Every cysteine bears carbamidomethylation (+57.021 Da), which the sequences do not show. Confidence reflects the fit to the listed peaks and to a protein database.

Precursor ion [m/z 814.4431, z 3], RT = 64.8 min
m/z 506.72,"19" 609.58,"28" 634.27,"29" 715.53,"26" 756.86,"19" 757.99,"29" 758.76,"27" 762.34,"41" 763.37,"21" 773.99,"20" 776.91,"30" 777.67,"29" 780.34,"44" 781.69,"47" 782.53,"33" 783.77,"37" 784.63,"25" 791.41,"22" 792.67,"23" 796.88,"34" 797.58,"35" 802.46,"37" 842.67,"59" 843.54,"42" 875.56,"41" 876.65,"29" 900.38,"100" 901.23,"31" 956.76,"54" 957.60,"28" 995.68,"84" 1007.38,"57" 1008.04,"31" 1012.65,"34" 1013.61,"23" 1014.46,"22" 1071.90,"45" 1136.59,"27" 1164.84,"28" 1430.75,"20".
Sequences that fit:
#1 LGEETIDSSERLVHLQFQALR	0.99
Calculated monoisotopic mass: 2440.2710 Da
Backbone bonds with an ion: 12 of 20
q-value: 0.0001
Observed mass: 2440.307 Da
Order not shown by the fragments: S8-R11, L12-V13, F17-R21
Assignments: 506.72 is y8²⁺, 609.58 is b11²⁺, 634.27 is y5, 715.53 is b13²⁺, 757.99 is y19³⁺, 762.34 is y6, 763.37 is y6 isotope, 776.91 is y20³⁺, 783.77 is b14²⁺, 842.67 is y14²⁺, 875.56 is y7, 876.65 is y7 isotope, 900.38 is y15²⁺, 956.76 is y16²⁺, 1007.38 is y17²⁺, 1012.65 is y8, 1013.61 is y8 isotope, 1071.90 is y18²⁺, 1136.59 is y19²⁺, 1164.84 is y20²⁺

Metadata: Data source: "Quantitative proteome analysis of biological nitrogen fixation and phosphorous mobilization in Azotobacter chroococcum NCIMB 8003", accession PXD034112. Cells washed in phosphate buffer, sonicated, proteins precipitated with 2D Clean-Up kit, resuspended in urea buffer; label-free LC-MS/MS on Orbitrap Fusion. Sample details: organism: Azotobacter chroococcum; strain: NCIMB 8003; material: cells. The protein sample was treated with trypsin for digestion. The peptide ions were fragmented by CID; the mass spectrometer was Orbitrap Fusion. Fragment m/z values are accurate only to about 0.5.